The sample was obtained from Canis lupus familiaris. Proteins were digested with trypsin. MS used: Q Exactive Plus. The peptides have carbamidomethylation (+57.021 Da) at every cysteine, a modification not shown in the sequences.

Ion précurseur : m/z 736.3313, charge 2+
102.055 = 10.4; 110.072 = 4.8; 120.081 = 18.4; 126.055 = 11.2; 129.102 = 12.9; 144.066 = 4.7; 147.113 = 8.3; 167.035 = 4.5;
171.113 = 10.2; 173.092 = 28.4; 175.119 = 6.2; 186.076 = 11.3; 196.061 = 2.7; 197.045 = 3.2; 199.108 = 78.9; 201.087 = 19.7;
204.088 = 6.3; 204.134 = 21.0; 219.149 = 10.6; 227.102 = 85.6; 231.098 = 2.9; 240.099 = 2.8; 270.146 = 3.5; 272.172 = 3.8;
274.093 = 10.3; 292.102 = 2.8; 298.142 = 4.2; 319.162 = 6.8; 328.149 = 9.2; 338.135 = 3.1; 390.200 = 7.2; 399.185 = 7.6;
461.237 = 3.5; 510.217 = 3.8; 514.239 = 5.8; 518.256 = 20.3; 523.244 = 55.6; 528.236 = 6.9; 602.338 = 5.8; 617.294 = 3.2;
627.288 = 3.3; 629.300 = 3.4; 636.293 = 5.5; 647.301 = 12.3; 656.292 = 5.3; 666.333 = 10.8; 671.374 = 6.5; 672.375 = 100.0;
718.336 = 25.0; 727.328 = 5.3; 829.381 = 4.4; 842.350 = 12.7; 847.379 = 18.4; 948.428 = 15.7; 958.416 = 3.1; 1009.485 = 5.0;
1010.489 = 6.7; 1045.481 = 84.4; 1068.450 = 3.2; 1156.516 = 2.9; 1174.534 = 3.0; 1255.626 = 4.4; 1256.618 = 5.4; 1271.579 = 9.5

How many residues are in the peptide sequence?
A total of 15 residues.

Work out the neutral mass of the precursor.
1470.648 Da, which is the difference m/z − 1.00728 multiplied by 2.

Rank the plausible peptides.
#1 AEPEPTEAEGAADGK	0.99

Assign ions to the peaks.
imm. E = 102.055, y1-18 = 129.102, y1 = 147.113, internal PT-28 = 171.113, a2 = 173.092, internal PT = 199.108, b2 = 201.087, y2 = 204.134, internal EP = 227.102, internal TE = 231.098, a3 = 270.146, b3 = 298.142, y3 = 319.162, internal EPT = 328.149, y4 = 390.200, internal PTEA = 399.185, y5 = 461.237, y11-18^2+ = 514.239, y6 = 518.256, y11^2+ = 523.244, y13-18^2+ = 627.288, y13^2+ = 636.293, y7 = 647.301, y8 = 718.336, precursor-18^2+ = 727.328, y9 = 847.379, y10 = 948.428, y11 = 1045.481, y12-18 = 1156.516, y12 = 1174.534, y13 = 1271.579

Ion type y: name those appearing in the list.
y1, y2, y3, y4, y5, y6, y7, y8, y9, y10, y11, y12 and y13.

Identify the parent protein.
Brain abundant membrane attached signal protein 1 (A0A8C0RLN0), residues 323 to 337; number of other genes with the same peptide: 1.

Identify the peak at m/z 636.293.
mz=636.293; ion=y13^2+; description=the last 13 residues (PEPTEAEGAADGK), charge 2+

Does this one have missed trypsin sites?
None.